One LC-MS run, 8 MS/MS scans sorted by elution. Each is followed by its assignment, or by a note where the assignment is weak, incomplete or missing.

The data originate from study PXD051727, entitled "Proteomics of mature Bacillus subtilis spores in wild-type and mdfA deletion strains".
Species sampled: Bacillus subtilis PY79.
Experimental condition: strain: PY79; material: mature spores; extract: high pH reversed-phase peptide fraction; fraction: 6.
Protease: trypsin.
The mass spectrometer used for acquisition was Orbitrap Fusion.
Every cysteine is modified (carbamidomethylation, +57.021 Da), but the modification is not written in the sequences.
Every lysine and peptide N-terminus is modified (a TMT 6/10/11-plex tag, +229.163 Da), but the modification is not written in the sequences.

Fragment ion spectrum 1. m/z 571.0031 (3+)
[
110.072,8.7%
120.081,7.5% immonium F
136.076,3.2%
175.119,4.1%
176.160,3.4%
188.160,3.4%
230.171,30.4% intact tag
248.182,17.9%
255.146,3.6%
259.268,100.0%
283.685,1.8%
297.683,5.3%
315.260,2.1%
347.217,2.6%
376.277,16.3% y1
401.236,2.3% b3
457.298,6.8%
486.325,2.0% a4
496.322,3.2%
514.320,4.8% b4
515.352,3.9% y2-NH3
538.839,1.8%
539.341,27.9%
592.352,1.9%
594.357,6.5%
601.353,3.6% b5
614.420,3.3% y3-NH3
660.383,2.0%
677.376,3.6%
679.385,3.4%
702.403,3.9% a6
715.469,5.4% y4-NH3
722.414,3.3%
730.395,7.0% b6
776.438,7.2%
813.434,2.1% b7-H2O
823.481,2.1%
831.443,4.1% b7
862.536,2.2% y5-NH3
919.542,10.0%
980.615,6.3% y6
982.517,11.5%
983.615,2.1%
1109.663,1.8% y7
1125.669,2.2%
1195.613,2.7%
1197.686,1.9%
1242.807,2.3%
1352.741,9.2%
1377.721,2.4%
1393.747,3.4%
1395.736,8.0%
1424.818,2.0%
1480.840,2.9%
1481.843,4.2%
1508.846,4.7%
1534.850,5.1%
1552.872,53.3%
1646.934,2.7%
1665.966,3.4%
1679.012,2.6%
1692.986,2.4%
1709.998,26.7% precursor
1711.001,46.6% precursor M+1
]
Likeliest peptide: GGGISETFTVRK at M+1 (0.90)
Modified residues: only the fixed ones | Calculated mass: 1708.9878 Da | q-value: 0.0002

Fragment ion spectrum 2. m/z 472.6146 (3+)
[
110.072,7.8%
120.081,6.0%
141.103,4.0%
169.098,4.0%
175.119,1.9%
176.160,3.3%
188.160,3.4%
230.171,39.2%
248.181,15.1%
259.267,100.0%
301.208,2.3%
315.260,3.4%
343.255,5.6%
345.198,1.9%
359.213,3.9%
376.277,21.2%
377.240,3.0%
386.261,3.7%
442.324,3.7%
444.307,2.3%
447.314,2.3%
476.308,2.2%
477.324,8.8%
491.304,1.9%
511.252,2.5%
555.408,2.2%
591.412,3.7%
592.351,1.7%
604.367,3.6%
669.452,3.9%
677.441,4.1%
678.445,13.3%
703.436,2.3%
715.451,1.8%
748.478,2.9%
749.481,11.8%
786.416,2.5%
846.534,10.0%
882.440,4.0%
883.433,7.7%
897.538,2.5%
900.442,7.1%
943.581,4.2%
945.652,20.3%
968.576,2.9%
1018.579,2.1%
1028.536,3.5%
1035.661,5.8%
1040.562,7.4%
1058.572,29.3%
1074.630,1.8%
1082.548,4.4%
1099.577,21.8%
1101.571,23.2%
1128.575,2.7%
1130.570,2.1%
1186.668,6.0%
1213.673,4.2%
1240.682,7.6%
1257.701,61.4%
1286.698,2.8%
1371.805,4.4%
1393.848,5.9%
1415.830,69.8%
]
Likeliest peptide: no reliable match

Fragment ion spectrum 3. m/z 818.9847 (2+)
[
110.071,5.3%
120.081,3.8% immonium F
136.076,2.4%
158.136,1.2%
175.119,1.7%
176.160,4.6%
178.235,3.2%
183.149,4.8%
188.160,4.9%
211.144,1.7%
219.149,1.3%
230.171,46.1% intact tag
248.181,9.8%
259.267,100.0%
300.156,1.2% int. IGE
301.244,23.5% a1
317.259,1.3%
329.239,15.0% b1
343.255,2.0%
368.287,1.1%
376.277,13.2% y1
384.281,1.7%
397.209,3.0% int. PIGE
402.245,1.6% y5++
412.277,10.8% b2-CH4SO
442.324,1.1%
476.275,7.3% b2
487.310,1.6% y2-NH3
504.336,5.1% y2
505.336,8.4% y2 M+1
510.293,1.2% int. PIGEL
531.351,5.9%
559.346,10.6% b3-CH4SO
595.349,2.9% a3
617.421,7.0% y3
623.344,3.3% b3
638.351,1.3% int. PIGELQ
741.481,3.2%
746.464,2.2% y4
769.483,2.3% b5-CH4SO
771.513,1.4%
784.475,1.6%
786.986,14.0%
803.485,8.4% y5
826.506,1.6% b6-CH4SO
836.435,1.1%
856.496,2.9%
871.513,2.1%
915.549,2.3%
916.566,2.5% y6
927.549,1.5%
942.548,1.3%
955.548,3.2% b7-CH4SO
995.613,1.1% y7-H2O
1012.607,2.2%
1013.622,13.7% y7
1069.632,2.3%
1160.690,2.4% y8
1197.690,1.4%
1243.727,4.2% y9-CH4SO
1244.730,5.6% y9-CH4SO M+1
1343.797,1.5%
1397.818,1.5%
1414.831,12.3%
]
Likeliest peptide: VM(+15.99)FPIGELQK at M+1 (0.99)
Modified residues: oxidation on M2 | Calculated mass: 1634.9471 Da | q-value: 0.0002

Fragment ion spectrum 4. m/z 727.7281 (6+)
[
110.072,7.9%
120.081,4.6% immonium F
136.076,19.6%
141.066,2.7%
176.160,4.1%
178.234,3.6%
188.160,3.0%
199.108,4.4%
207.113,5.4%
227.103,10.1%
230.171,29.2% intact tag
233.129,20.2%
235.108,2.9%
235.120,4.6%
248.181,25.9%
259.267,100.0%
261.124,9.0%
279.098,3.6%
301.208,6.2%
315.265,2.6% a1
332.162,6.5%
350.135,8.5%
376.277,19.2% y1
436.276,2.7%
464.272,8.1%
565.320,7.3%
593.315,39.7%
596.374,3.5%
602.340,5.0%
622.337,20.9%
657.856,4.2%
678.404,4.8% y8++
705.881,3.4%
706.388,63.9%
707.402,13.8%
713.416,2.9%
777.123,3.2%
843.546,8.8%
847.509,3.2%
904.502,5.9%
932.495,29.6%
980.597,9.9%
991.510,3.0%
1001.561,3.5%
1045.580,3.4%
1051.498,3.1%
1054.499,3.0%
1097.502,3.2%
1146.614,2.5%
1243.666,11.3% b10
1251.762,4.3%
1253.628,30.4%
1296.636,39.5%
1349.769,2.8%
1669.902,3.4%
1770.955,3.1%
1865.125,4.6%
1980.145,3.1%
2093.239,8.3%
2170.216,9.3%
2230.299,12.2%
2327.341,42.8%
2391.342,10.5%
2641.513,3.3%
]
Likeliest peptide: IM(+15.99)TGAQIPEGADAVVMIELTQAFEENGKSFMSLK at M+2 (0.40); or IM(+15.99)TGAQIPEGADAVVMIELTQAFEEN(+0.98)GKSFMSLK at M+1 (0.15)
The 1 Da shift has two readings: isotope or deamidation.

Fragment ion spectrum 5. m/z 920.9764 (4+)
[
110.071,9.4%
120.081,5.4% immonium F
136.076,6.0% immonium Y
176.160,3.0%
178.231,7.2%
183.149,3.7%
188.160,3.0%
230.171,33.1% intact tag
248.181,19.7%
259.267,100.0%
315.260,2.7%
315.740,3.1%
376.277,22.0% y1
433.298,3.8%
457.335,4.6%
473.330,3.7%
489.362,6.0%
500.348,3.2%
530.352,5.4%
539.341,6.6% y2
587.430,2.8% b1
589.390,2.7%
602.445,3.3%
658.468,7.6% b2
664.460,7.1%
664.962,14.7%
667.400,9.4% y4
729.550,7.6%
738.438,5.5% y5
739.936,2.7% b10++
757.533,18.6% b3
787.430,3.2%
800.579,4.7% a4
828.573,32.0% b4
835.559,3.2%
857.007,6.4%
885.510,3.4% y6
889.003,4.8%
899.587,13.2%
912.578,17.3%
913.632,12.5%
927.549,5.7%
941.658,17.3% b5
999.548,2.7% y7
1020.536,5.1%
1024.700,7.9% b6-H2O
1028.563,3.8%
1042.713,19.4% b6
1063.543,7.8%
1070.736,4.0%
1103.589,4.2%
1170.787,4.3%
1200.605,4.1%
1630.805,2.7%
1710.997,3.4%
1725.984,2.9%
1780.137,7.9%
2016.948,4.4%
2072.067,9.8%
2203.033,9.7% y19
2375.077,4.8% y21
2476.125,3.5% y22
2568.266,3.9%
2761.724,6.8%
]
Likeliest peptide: KAVAITYTGDGGASQGDFYEGINFAGAYK + a sodium ion in place of a proton (+21.982 Da) (site open) (0.90)

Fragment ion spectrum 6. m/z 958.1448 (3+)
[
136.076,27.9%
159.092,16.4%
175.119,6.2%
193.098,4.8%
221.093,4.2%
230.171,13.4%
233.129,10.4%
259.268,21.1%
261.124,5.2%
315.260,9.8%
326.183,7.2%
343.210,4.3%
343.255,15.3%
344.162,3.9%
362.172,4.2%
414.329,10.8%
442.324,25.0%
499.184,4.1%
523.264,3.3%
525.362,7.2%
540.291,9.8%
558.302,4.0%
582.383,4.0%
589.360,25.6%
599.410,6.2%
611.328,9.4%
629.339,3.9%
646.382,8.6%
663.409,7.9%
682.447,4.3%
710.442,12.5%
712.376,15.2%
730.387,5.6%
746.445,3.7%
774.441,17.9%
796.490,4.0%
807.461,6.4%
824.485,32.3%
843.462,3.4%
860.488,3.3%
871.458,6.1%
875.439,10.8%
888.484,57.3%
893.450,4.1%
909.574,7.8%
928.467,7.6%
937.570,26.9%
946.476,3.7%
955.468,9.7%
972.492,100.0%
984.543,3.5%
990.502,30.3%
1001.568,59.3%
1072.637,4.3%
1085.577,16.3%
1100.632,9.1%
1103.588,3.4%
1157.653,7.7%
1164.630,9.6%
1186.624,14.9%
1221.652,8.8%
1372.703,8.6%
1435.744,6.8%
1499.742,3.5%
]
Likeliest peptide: none found

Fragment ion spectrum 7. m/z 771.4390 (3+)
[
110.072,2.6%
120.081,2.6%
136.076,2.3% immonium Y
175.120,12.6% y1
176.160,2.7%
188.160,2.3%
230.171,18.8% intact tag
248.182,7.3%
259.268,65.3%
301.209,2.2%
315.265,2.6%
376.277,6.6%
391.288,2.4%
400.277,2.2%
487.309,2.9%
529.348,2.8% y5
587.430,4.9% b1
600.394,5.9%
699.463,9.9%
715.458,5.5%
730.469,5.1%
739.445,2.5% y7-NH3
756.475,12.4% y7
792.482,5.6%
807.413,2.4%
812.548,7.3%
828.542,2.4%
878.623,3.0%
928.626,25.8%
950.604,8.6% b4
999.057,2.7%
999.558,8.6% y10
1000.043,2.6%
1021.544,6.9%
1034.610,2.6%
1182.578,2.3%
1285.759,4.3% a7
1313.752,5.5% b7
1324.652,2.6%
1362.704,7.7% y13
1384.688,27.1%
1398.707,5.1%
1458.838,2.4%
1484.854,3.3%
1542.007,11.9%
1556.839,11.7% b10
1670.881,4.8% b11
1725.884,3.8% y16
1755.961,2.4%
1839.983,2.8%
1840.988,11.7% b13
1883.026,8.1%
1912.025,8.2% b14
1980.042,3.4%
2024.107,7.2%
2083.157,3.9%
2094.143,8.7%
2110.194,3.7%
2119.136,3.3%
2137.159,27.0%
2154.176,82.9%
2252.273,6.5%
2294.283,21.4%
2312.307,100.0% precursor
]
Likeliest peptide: KLLDYAEAGDNIGALLR plus a sodium ion in place of a proton (+21.982 Da), site not determined (0.90)

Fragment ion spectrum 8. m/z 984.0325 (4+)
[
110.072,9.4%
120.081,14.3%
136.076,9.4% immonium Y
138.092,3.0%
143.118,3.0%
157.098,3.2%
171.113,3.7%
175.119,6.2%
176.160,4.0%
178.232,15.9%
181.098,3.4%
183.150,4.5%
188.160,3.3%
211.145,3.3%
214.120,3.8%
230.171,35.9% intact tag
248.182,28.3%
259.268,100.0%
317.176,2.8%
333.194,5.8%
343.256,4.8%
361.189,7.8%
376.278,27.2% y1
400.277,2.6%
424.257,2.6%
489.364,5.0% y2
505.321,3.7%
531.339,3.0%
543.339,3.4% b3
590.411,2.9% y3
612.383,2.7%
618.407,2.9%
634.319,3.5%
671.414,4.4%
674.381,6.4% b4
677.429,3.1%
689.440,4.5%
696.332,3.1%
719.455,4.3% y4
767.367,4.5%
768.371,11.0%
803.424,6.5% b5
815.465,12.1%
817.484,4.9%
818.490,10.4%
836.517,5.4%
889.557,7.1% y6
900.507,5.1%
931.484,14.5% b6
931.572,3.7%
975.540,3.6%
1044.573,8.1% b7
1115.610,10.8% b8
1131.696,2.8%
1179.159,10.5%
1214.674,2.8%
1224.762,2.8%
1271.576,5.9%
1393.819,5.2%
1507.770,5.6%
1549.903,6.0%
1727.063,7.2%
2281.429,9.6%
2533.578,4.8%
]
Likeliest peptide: AEIMEQIAPSGPIYQAGTLSGNPLAMTAGLETLK at M+2 (0.85)
Modified residues: only the fixed ones | Calculated mass: 3930.0888 Da | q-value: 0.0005